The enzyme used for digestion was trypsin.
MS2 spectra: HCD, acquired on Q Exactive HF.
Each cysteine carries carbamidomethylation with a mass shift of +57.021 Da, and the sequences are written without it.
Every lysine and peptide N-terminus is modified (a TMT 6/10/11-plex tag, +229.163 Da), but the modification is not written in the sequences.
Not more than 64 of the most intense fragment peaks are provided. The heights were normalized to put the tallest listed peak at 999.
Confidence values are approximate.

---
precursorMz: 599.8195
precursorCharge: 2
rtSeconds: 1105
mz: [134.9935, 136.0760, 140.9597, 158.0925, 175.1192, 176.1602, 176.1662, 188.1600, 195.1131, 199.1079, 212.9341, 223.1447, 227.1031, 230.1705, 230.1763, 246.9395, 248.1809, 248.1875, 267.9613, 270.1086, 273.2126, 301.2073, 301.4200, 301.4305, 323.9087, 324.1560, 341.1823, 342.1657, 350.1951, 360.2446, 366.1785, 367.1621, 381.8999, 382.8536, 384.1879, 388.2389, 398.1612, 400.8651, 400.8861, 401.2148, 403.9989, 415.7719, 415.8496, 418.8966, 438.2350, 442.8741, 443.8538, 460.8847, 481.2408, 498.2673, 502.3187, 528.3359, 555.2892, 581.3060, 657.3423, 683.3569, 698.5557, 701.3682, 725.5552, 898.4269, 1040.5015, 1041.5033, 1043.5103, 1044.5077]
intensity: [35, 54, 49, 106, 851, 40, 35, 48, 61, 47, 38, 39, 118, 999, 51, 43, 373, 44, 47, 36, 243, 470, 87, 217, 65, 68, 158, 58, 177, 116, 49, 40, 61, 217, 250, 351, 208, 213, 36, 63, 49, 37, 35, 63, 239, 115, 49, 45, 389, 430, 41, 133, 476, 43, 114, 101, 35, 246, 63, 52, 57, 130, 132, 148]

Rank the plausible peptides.
ASPDTPPER
ID confidence: almost certain

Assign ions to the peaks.
158.0925 y1-NH3+ | 175.1192 y1+ | 230.1705 whole tag | 273.2126 a1+ | 301.2073 b1+ | 324.1560 int PPE | 360.2446 a2+ | 384.1879 y3-NH3+ | 388.2389 b2+ | 401.2148 y3+ | 481.2408 y4-NH3+ | 498.2673 y4+ | 581.3060 y5-H2O+ | 683.3569 b5-H2O+ | 701.3682 b5+ | 898.4269 y8+

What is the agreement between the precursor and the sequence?
Error in ppm: +4.3 (calculated m/z 599.8169).

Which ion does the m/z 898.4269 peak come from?
m/z 898.4269 is identified as y8+, representing the last 8 residues (SPDTPPER), charge 1+.

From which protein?
Stalled ribosome sensor GCN1 (Gcn1, E9PVA8), residues 1018 to 1026.

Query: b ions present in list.
b1, b2 and b5.